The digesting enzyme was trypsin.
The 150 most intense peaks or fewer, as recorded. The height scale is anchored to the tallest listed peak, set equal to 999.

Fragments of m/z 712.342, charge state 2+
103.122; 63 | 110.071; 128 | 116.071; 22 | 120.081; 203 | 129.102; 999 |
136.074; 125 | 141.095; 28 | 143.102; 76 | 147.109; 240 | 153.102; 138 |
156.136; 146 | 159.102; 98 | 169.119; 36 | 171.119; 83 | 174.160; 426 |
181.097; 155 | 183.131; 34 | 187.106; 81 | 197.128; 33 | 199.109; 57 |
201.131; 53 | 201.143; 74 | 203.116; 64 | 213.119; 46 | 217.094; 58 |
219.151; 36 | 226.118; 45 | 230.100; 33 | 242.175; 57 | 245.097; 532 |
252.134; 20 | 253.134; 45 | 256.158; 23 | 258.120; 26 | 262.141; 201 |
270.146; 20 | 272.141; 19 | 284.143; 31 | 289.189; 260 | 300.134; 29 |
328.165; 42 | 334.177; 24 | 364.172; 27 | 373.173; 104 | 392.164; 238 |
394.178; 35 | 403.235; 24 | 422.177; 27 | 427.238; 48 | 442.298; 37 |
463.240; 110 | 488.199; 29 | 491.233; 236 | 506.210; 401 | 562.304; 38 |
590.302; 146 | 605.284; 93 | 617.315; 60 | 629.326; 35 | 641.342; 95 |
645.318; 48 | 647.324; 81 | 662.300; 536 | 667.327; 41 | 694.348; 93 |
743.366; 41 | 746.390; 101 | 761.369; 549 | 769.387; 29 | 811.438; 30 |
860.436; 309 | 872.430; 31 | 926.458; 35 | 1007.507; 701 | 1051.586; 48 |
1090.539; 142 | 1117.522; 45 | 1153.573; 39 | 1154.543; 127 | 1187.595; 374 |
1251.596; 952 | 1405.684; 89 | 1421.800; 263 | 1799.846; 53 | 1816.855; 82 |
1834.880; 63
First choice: TAPM[+15.9949]FVVGVN[+0.9840]EDK - 95%
Molecular formula: C62H98N14O22S
Calculated monoisotopic mass: 1422.6701 Da
Explained intensity: 57%
Backbone bonds with an ion: 9 of 12
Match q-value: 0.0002
Order taken from the database: T1-A2, N10-E11, D12-K13
What each peak is: 120.081 -> imm(F); 129.102 -> y_1-H2O; 252.134 -> b_3-H2O; 262.141 -> y_2; 270.146 -> b_3; 373.173 -> y_3-H2O; 392.164 -> internal PM[+15.9949]F; 394.178 -> internal M[+15.9949]FV; 403.235 -> internal FVVG; 488.199 -> y_4-H2O; 491.233 -> internal PM[+15.9949]FV; 506.210 -> y_4; 590.302 -> internal PM[+15.9949]FVV; 605.284 -> y_5; 647.324 -> internal PM[+15.9949]FVVG; 662.300 -> y_6; 743.366 -> y_7-H2O; 761.369 -> y_7; 860.436 -> y_8; 1007.507 -> y_9; 1090.539 -> y_10-CH4SO; 1154.543 -> y_10; 1187.595 -> y_11-CH4SO; 1251.596 -> y_11